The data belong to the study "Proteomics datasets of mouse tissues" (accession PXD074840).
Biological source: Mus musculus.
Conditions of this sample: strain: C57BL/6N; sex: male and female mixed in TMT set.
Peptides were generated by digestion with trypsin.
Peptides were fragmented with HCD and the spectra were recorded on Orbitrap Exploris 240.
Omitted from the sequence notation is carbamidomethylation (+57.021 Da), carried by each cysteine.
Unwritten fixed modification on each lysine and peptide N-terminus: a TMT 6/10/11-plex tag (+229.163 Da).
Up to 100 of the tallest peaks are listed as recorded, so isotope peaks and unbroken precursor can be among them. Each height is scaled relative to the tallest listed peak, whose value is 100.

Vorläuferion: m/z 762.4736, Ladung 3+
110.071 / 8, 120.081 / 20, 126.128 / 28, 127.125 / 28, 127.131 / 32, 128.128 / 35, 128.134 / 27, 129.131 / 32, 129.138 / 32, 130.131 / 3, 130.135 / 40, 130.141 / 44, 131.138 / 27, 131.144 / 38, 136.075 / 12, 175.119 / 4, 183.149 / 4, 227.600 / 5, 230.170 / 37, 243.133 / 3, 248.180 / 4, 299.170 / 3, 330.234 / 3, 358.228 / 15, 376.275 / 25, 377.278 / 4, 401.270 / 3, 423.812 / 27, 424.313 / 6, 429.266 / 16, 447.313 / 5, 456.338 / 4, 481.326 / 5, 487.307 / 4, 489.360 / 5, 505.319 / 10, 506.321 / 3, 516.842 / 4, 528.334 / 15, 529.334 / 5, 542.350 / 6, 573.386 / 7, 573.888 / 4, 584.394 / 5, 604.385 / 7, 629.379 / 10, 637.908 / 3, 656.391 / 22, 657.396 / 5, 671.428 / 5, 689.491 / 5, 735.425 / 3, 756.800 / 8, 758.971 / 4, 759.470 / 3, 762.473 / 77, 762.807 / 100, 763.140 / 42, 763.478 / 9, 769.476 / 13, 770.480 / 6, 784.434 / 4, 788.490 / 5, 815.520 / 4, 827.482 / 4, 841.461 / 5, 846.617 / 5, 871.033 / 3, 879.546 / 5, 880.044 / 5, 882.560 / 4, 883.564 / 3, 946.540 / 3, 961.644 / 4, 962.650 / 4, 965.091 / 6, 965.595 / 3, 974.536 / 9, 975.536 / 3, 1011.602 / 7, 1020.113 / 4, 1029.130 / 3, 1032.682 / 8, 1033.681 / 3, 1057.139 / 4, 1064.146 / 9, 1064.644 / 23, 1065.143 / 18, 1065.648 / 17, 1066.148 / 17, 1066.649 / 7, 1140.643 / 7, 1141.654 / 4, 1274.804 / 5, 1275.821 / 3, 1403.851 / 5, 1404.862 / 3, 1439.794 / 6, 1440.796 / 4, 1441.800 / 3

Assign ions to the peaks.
{"376.275": "y1 +K", "489.360": "y2 +L", "846.617": "y3 +K", "423.812": "y3++", "961.644": "y4 +D", "481.326": "y4++", "1032.682": "y5 +A", "516.842": "y5++", "573.386": "y6++ +L", "1274.804": "y7 +E", "637.908": "y7++", "1403.851": "y8 +E", "758.971": "y9++ +L", "815.520": "y10++ +I", "879.546": "y11++ +Q", "358.228": "b1 +Q", "429.266": "b2 +A", "528.334": "b3 +V", "656.391": "b4 +Q", "769.476": "b5 +I", "882.560": "b6 +L", "1011.602": "b7 +E", "1140.643": "b8 +E", "1439.794": "b11 +LAD", "871.033": "y11-NH3++", "330.234": "a1", "401.270": "a2", "756.800": "p-NH3+++", "762.473": "p+++", "243.133": "internal-LE", "299.170": "internal-AVQ", "230.170": "whole tag", "126.128": "tag reporter", "127.125": "tag reporter", "127.131": "tag reporter", "128.128": "tag reporter", "128.134": "tag reporter", "129.131": "tag reporter", "129.138": "tag reporter", "130.131": "tag reporter", "130.135": "tag reporter", "130.141": "tag reporter", "131.138": "tag reporter", "131.144": "tag reporter", "377.278": "y1 13C", "424.313": "y3++ 13C", "529.334": "b3 13C", "573.888": "y6++ 13C", "657.396": "b4 13C", "759.470": "y9++ 13C", "762.807": "p+++ 13C", "763.140": "p+++ 13C2", "763.478": "p+++ 13C3", "770.480": "b5 13C", "880.044": "y11++ 13C", "883.564": "b6 13C", "962.650": "y4 13C", "1033.681": "y5 13C", "1141.654": "b8 13C", "1404.862": "y8 13C", "1440.796": "b11 13C", "1441.800": "b11 13C2"}

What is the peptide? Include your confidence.
QAVQILEELADKLK
Confidence in the match: secure, 99%
Close rivals: nothing close

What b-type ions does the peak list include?
b1, b2, b3, b4, b5, b6, b7, b8 and b11.

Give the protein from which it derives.
Endophilin-A2 (Sh3gl1, Q62419), residues 228 to 241.

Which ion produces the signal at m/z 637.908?
You are looking at y7++ at m/z 637.908, which corresponds to the last 7 residues (ELADKLK), charge 2+.